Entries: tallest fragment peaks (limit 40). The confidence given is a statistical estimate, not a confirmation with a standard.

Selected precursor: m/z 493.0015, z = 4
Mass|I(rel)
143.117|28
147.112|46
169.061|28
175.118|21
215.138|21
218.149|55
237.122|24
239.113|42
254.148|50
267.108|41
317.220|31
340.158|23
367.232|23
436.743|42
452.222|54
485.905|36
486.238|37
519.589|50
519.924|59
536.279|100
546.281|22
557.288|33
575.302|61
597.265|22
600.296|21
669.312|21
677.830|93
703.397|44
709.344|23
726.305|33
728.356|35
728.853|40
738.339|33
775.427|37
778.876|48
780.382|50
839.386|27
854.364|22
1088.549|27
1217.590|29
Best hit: EGIITTHEQEQKEEVAK 0.99
Molecular formula: C83H137N23O32
Explained intensity: 64%
Backbone bonds with an ion: 11 of 16
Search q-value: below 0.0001
From protein: TRAP1 (MEDL_12079, A0A8S3QNR0)
Species: Mytilus edulis
Precursor neutral mass: 1967.977 Da
What each peak is: 147.112 -> y1, 169.061 -> b2-H2O, 215.138 -> int. IT, 218.149 -> y2, 239.113 -> int. TH, 267.108 -> int. HE, 317.220 -> y3, 340.158 -> int. TTH, 452.222 -> y11^3+, 485.905 -> y12^3+, 486.238 -> y12^3+ isotope, 519.589 -> y13^3+, 519.924 -> y13^3+ isotope, 557.288 -> y14^3+, 575.302 -> y5, 600.296 -> y10-H2O^2+, 669.312 -> y11-NH3^2+, 677.830 -> y11^2+, 703.397 -> y6, 728.356 -> y12^2+, 728.853 -> y12^2+ isotope, 778.876 -> y13^2+, 1088.549 -> y9, 1217.590 -> y10

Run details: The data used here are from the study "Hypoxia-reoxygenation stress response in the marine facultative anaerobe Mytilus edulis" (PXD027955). The sample was obtained from Mytilus edulis. Recorded for this sample: material: digestive gland mitochondria; extract: phosphoprotein enrichment; treatment: hypoxia-reoxygenation (10 min anoxia, 15 min reoxygenation). Proteins were digested with trypsin. Instrument | Q Exactive.